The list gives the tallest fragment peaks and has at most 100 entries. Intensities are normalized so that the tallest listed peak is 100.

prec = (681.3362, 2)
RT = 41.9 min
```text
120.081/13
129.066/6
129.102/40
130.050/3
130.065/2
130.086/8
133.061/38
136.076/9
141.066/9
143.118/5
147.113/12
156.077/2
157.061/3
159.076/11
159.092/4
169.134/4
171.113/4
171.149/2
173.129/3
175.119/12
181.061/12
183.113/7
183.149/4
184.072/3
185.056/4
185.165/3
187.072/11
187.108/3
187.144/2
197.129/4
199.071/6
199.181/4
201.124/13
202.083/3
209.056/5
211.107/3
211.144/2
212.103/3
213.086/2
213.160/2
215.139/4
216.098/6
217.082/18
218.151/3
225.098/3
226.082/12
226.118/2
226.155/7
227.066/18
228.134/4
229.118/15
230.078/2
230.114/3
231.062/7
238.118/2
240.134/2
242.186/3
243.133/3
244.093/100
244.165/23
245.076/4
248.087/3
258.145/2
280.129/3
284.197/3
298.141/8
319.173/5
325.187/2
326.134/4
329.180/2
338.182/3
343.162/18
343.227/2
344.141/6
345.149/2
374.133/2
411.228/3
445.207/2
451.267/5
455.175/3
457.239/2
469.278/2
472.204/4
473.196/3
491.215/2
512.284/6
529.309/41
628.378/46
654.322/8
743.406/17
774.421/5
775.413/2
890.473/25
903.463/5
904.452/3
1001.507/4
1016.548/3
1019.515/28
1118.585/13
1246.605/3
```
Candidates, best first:
1. DQVEFDVPIGSR: 0.99
Mods: none
Molecular formula: C59H92N16O21
Theoretical neutral mass: 1360.6623 Da
Explained intensity: 53%
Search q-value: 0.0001
Species: Mus musculus
Observed mass: 1360.658 Da
Cleavage: one end was not made by the enzyme
Annotated peaks:
ion	m/z
y1 +R	175.119
y3 +GS	319.173
y5 +PI	529.309
y6 +V	628.378
y7 +D	743.406
y8 +F	890.473
y9 +E	1019.515
y10 +V	1118.585
b2 +DQ	244.093
b3 +V	343.162
b4 +E	472.204
y5-NH3	512.284
y9-H2O	1001.507
b2-H2O	226.082
b2-NH3	227.066
b3-NH3	326.134
b4-NH3	455.175
a2	216.098
internal-IG-CO	143.118
internal-VP-CO	169.134
internal-IG	171.113
internal-PI-CO	183.149
internal-VP	197.129
internal-VE-CO	201.124
internal-VE-H2O	211.107
internal-PI	211.144
internal-QV	228.134
internal-VE	229.118
internal-IGS-H2O	240.134
internal-IGS	258.145
internal-VEFD	491.215
immonium F	120.081

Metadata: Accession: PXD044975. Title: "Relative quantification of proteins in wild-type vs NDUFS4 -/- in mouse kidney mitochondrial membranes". Source species: Mus musculus. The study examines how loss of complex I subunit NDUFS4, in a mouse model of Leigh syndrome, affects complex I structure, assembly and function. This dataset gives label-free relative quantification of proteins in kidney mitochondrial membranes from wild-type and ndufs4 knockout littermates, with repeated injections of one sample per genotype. Recorded for this sample: material: kidney mitochondrial membranes; genotype: Ndufs4 knockout (-/-); health: Leigh syndrome model; time: age 4-5 weeks. The digestion used trypsin. Fragmentation: HCD; instrument: Q Exactive HF.